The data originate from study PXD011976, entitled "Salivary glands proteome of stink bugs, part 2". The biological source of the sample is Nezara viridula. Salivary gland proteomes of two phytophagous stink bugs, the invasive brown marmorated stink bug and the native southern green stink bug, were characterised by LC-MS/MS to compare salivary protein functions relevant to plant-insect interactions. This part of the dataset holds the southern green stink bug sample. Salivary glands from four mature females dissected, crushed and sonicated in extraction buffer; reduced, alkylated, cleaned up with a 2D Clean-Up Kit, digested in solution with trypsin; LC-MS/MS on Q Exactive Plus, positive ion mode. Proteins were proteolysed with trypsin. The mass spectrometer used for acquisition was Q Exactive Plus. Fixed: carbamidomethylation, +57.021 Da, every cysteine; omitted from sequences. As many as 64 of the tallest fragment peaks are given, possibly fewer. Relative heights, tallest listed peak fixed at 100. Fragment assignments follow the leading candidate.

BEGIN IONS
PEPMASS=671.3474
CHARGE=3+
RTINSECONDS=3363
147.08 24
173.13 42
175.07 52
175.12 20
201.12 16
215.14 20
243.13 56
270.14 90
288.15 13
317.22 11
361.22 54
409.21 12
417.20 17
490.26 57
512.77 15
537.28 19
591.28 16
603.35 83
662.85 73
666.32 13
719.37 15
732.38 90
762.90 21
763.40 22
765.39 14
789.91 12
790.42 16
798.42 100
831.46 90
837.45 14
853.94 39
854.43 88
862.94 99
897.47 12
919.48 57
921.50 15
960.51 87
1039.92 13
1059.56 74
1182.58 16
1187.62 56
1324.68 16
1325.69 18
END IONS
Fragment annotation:
175.12	y1
361.22	y3
490.26	y4
603.35	y5
732.38	y6
831.46	y7
960.51	y8
1059.56	y9
1187.62	y10
1324.68	y11
662.85	y11(2+)
762.90	y13(2+)
798.42	y14(2+)
862.94	y15(2+)
919.48	y16(2+)
175.07	b2
288.15	b3
417.20	b4
591.28	b11(2+)
789.91	y14-17(2+)
853.94	y15-18(2+)
854.43	y15-17(2+)
270.14	b3-18
147.08	a2
173.13	int(SL-28)
201.12	int(SL)
215.14	int(LE-28)
243.13	int(LE)
763.40	y13(2+) 13C
1325.69	y11 13C
Suggested sequence: SSLEASLHQVEVELESVR
Estimated confidence: very high
Modified residues: none | Molecular formula: C85H142N24O32 | Calculated mass: 2011.0222 Da | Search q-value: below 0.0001 | Protein match: Paramyosin (NEZAVI_LOCUS5173, A0A9P0EAR6) | Position in protein: 296-313 | Taxon: Nezara viridula | Precursor neutral mass: 2011.020 Da | Order taken from the database: S6-L7, S16-V17